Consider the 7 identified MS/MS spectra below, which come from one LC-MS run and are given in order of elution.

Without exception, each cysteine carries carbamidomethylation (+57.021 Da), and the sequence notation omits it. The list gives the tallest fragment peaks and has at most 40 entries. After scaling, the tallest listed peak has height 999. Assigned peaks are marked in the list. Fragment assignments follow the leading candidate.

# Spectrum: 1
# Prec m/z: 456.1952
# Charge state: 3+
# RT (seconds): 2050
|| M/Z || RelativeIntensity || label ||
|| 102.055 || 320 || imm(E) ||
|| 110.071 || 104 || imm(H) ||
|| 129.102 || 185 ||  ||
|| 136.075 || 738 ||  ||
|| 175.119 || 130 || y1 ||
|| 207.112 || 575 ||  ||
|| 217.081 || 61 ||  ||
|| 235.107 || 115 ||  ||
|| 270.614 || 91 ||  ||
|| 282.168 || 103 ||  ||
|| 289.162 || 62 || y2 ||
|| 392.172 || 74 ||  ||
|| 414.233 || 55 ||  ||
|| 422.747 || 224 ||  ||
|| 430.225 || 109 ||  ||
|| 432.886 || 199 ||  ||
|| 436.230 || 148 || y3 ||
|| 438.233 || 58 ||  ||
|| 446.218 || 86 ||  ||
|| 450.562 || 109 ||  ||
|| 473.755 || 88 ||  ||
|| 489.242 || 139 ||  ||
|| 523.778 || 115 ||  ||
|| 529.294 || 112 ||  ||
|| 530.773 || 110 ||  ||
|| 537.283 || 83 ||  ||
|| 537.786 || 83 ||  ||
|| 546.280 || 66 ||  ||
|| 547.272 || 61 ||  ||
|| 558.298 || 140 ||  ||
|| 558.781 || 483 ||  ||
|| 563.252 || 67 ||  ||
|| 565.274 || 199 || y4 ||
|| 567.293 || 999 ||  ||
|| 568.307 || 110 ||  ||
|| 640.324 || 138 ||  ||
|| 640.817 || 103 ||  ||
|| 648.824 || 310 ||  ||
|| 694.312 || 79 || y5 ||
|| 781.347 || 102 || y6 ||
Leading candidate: HAM(ox)ETSEEFNR, 0.90
Chemical formula: C55H83N17O22S
Taxon: Bacteroides intestinalis

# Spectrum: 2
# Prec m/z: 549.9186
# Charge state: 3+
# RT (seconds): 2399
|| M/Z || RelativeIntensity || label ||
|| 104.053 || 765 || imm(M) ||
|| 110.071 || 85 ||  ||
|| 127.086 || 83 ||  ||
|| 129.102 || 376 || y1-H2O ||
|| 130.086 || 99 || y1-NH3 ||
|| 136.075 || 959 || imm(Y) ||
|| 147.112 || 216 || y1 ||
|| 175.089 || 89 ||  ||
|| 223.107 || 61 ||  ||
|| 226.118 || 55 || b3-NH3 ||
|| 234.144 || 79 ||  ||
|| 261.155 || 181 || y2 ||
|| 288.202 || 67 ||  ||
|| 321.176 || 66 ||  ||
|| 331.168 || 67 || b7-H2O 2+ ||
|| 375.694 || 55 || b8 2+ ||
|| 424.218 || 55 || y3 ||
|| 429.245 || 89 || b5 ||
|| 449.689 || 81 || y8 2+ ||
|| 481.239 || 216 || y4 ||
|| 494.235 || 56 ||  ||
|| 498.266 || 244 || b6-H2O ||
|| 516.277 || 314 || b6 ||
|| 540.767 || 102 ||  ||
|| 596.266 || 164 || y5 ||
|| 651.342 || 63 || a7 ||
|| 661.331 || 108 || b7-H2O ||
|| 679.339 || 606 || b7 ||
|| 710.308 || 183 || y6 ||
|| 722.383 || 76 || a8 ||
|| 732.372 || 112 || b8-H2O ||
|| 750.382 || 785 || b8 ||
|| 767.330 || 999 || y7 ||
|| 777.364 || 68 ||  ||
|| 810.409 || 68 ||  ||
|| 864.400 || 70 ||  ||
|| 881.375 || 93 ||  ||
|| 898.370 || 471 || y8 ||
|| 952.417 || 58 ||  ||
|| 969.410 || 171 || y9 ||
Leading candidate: KGGSVSYAMGNDGYNK, 0.99
Chemical formula: C69H106N20O25S
Likely interfering peptide: RSYSPWSSK, charge 2, m/z 549.27; its peaks: y2 234.144, y3 321.176, b4 494.235, b6 777.364, b7 864.400

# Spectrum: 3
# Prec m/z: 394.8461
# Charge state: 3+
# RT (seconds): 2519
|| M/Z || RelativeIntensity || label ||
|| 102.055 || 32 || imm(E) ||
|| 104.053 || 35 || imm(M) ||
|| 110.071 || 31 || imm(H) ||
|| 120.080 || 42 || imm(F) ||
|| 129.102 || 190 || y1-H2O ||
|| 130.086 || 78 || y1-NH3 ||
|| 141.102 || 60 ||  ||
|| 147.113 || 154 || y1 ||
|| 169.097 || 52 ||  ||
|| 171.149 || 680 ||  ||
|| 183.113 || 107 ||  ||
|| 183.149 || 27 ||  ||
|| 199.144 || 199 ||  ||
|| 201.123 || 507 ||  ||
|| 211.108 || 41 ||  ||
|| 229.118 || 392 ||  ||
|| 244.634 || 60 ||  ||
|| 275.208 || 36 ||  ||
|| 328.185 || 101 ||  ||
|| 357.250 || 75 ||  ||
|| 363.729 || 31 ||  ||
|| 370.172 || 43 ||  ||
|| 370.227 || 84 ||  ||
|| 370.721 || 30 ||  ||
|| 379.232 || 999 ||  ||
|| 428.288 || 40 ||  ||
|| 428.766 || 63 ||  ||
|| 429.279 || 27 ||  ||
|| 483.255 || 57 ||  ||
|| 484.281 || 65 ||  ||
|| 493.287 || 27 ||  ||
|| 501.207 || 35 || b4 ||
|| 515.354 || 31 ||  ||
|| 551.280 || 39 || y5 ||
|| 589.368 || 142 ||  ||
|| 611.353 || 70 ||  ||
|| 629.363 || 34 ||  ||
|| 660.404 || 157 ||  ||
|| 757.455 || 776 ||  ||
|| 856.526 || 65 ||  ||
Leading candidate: YHEAMGAFEK, 0.90
Chemical formula: C53H75N13O16S
Likely interfering peptide: VVEVPASNLKK, charge 3, m/z 395.24; its peaks: b2 199.144, y2 275.208, b3 328.185, y5 589.368, y6 660.404, y7 757.455, y8 856.526

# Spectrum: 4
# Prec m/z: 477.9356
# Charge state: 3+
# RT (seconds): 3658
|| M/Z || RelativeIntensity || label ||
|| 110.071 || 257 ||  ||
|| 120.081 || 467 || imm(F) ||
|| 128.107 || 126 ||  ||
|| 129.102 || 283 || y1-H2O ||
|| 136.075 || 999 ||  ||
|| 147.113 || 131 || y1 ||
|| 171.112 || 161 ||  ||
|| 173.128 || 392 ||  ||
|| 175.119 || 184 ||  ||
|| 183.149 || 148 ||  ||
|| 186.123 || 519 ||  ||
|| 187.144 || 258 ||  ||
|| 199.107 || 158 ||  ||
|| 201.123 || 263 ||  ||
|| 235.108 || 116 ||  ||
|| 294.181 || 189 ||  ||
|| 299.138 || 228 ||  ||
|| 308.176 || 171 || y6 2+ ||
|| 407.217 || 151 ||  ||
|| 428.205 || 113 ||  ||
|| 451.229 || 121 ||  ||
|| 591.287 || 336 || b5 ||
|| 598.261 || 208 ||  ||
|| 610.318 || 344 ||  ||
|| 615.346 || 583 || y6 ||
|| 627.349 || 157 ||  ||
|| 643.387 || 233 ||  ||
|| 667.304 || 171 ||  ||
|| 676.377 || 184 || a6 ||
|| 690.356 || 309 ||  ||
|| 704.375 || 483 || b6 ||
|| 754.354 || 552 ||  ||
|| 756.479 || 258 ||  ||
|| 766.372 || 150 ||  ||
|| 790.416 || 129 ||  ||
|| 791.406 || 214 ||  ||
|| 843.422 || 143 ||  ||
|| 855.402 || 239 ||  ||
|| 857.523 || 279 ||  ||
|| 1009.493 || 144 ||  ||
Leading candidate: RGTEFLIPNGSLK, 0.90
Chemical formula: C64H106N18O19
Likely interfering peptide: NVPLDKVTDFER, charge 3, m/z 478.25; its peaks: y1 175.119, y3 451.229, y5 667.304, y6 766.372, y8 1009.493

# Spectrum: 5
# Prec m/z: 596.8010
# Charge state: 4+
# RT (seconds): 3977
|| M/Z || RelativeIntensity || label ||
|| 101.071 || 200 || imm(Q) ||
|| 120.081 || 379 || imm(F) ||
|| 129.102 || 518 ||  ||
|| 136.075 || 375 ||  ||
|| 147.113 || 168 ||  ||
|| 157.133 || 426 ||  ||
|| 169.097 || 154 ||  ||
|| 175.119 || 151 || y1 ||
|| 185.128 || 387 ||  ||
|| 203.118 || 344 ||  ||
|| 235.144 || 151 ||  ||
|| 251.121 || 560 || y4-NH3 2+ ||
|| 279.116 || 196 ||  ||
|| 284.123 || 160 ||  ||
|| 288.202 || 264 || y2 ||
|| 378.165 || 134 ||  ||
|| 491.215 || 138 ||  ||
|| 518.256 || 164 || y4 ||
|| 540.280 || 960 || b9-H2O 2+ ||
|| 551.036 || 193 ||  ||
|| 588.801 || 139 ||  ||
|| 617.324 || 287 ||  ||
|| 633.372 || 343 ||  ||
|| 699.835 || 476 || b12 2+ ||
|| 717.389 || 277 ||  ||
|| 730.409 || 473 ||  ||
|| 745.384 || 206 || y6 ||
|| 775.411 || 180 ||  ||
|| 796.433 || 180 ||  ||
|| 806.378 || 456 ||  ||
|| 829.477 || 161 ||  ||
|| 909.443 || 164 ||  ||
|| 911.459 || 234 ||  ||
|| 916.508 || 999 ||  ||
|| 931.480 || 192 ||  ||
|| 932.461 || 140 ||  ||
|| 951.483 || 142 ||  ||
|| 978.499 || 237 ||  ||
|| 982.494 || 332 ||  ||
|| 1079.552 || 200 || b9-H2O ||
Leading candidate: KVFQEHNITADDIQNLDDIR, 0.90
Chemical formula: C102H162N30O36

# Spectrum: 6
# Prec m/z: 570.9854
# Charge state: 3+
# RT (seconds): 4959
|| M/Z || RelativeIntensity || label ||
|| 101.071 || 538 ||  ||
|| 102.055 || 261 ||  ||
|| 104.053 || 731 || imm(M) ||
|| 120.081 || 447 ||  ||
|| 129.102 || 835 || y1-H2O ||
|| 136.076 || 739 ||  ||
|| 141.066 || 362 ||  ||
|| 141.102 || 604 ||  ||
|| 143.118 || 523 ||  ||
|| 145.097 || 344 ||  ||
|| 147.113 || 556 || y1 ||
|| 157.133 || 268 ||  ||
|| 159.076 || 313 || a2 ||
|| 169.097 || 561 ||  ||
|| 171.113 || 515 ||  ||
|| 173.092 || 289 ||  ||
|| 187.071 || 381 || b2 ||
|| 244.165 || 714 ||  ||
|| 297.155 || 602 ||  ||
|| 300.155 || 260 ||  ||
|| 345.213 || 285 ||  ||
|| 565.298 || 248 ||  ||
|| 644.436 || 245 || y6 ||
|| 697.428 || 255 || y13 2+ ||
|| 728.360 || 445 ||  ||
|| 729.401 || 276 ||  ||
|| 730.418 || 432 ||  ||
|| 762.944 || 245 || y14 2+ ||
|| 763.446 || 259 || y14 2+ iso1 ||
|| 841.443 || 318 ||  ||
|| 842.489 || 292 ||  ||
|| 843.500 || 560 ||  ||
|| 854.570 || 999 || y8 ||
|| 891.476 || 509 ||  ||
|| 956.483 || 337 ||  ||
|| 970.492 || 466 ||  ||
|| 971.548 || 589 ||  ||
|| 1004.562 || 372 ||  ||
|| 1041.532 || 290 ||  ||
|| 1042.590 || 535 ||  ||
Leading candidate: ADMTTSHIPIVLLTAK, 0.90
Chemical formula: C76H131N19O23S

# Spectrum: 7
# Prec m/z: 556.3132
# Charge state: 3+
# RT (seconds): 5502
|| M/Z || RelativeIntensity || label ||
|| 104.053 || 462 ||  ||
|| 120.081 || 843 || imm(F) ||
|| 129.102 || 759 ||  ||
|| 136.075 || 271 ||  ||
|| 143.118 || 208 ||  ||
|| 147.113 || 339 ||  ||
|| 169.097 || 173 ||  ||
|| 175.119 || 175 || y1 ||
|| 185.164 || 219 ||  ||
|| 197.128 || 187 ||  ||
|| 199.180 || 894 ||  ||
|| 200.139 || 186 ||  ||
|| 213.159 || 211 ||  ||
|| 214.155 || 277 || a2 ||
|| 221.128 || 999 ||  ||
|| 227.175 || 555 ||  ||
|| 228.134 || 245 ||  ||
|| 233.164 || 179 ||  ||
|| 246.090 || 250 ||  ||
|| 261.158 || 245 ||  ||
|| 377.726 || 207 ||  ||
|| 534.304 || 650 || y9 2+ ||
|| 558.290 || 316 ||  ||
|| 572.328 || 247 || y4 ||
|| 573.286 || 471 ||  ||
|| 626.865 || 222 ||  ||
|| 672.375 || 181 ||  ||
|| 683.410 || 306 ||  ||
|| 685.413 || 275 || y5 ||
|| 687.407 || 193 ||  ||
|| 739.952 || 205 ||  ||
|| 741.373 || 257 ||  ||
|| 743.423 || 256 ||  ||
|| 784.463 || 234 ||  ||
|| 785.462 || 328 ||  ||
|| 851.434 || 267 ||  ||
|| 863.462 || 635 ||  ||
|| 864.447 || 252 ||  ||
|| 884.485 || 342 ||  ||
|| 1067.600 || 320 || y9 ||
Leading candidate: QIAVSTPGDILFHIR, 0.90
Chemical formula: C76H123N21O21

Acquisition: The study asks how gut Bacteroides and Parabacteroides hosts adapt to persistent phage infection (crAss-like and other phages), allowing phage and host to coexist. Four phage-host pairs were serially co-cultured with phage, or without phage as controls, for 5 days in FAB medium, with 4 biological replicates each. Cell pellets and culture supernatants were collected at mid-log phase on day 5 for proteomics. Proteins were proteolysed with trypsin. These are HCD spectra acquired on Orbitrap Exploris 480.